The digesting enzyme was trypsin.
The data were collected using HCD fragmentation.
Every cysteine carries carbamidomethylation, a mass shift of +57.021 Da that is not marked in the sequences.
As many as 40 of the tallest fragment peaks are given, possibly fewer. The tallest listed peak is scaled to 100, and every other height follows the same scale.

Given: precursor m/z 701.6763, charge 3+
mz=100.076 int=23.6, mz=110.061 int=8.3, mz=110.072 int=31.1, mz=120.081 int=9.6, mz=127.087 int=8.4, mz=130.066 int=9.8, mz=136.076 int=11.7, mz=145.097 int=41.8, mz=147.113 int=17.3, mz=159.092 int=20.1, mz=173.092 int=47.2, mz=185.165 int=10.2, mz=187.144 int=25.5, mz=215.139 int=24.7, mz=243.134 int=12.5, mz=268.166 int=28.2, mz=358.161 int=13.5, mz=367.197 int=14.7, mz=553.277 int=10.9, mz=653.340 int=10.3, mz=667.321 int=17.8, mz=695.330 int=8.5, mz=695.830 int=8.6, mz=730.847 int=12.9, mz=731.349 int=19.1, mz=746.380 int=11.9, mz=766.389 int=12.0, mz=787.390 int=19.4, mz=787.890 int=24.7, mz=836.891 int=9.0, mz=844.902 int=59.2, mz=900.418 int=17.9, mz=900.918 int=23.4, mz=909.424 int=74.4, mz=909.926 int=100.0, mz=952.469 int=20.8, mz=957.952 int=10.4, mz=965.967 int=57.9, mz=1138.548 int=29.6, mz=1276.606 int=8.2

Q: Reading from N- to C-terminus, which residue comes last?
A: That is lysine (K).

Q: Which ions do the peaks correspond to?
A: {"147.113": "y1", "367.197": "y3", "553.277": "y4", "667.321": "y5", "766.389": "y6", "952.469": "y7", "1138.548": "y8", "695.330": "y10 2+", "730.847": "y11 2+", "787.390": "y12 2+", "844.902": "y13 2+", "909.424": "y14 2+", "965.967": "y15 2+", "173.092": "b2", "900.418": "y14-H2O 2+", "900.918": "y14-NH3 2+", "268.166": "b3-H2O", "145.097": "a2", "187.144": "int. TI-CO", "215.139": "int. TI", "243.134": "int. IE", "358.161": "int. IED", "110.072": "H immonium", "136.076": "Y immonium", "159.092": "W immonium", "695.830": "y10 2+ M+1", "731.349": "y11 2+ M+1", "787.890": "y12 2+ M+1", "909.926": "y14 2+ M+1"}

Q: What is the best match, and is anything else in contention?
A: ATIEDIANHWWVNWGYK
Posterior probability: 0.99
Other candidates: n/a

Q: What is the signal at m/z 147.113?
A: m/z 147.113 represents y1, namely the last residue (K), charge 1+.

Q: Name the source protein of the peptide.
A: NUAK family SNF1-like kinase 1 (NUAK1, O60285), residues 295 to 311.